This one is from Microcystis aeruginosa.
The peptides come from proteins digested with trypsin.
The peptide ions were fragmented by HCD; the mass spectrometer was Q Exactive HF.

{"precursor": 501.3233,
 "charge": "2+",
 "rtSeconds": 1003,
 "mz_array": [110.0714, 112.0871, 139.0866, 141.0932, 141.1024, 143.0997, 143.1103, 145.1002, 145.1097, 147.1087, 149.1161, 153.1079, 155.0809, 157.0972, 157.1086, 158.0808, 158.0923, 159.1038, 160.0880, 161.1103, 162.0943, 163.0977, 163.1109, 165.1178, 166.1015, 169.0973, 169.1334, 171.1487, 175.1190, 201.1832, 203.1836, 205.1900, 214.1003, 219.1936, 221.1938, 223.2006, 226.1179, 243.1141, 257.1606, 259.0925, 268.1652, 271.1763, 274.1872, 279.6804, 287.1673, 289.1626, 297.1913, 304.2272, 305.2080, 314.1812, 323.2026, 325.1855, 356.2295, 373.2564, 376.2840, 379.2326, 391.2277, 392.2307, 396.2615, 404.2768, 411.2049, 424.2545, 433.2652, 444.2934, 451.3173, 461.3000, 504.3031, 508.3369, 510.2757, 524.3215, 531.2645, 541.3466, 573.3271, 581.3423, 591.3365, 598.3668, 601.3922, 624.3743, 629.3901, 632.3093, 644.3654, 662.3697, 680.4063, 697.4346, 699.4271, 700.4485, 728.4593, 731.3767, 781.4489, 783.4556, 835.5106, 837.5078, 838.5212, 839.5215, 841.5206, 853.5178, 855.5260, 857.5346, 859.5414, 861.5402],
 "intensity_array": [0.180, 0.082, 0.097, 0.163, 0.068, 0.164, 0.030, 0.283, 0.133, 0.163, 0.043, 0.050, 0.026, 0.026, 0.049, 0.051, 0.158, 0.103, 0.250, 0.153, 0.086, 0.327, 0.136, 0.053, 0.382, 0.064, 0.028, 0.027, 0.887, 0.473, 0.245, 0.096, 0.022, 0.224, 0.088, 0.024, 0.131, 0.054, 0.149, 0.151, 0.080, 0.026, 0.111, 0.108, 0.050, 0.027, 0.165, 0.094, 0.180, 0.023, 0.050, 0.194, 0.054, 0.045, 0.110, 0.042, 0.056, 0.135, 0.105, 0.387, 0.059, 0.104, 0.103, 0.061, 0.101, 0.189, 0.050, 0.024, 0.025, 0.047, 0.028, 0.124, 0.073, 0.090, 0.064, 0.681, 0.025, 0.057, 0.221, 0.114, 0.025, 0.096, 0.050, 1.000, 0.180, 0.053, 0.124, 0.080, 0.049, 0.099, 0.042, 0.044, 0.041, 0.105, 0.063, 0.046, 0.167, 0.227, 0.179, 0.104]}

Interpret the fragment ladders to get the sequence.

Precursor m/z 501.3233, charge 2+, neutral mass 1000.632 Da.

y fragments, read from the C-terminus, starting with one water and one proton (19.018):
y1 175.1190: +156.1012 = R
y2 274.1872: +99.0682 = V
y3 373.2564: +99.0692 = V
y4 444.2934: +71.0370 = A
y5 541.3466: +97.0532 = P
y6 598.3668: +57.0202 = G
The gap from the last y ion to the whole peptide (MH+) is 403.27, which corresponds to V with the terminal +304.21

b series read N-terminus first; origin at a proton (1.007):
b1 404.2768: +403.2695 = V with the terminal +304.21
b2 461.3000: +57.0232 = G
b4 629.3901: +168.0901 = maybe A + P; order not shown
b5 728.4593: +99.0692 = V
Interval from the last b ion to the full peptide (MH+ less H2O): 255.17 = maybe R + V; order not shown

For the matched peptide, (itraq8)-VGPAVVR, the calculated mass is 1000.634 Da.

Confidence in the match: confident, 99%
What each peak is: 112.0871 imm(R-NH3), 157.1086 y1-H2O+, 158.0923 y1-NH3+, 175.1190 y1+, 226.1179 GPA internal, 257.1606 y2-NH3+, 268.1652 PAV internal, 271.1763 y5++, 274.1872 y2+, 325.1855 GPAV internal, 356.2295 y3-NH3+, 373.2564 y3+, 376.2840 a1+, 404.2768 b1+, 444.2934 y4+, 461.3000 b2+, 524.3215 y5-NH3+, 541.3466 y5+, 581.3423 y6-NH3+, 598.3668 y6+, 629.3901 b4+, 728.4593 b5+